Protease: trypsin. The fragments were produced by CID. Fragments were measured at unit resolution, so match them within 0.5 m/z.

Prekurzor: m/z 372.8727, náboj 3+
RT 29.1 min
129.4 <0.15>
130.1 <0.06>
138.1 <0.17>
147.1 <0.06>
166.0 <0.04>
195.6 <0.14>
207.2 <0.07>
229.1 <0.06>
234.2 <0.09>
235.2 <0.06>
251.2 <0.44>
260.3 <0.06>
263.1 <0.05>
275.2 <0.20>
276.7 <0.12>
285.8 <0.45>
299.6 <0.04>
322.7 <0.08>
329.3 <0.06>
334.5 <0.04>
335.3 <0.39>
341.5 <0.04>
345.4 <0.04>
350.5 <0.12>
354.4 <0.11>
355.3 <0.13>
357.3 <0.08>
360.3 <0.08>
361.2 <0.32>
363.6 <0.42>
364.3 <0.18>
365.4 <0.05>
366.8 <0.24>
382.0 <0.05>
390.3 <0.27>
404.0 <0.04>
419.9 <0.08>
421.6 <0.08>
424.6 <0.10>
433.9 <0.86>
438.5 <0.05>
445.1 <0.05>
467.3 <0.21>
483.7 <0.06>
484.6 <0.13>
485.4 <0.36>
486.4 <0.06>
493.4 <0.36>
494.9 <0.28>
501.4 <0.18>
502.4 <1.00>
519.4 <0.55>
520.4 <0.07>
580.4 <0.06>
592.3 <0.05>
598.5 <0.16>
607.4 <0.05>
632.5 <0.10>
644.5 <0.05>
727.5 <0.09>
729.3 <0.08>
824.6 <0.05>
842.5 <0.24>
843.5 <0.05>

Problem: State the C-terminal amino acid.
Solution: Lysine, i.e. K.

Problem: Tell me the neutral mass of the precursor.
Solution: By the relation M = (m/z − 1.00728) × 3, M is 1115.596 Da.

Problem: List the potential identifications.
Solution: IHSFIEDKK
ID confidence: 0.99

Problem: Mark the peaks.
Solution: y1 +K = 147.1 | y2 +K = 275.2 | y2++ = 138.1 | y3++ +D = 195.6 | y4 +E = 519.4 | y4++ = 260.3 | y5 +I = 632.5 | y7++ +SF = 433.9 | y8++ +H = 502.4 | y8+++ = 335.3 | b2 +IH = 251.2 | b4 +SF = 485.4 | b5 +I = 598.5 | b6 +E = 727.5 | b6++ = 364.3 | b7 +D = 842.5 | b7++ = 421.6 | b4-H2O = 467.3 | b5-H2O = 580.4 | b6-H2O++ = 355.3 | b7-H2O = 824.6 | y3 or y6++ = 390.3 | b4 iso1 = 486.4 | y4 iso1 = 520.4 | b7 iso1 = 843.5

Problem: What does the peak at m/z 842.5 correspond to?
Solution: The peak at m/z 842.5 comes from b7, that is, the first 7 residues (IHSFIED), charge 1+.

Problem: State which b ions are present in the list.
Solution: b2, b4, b5, b6 and b7.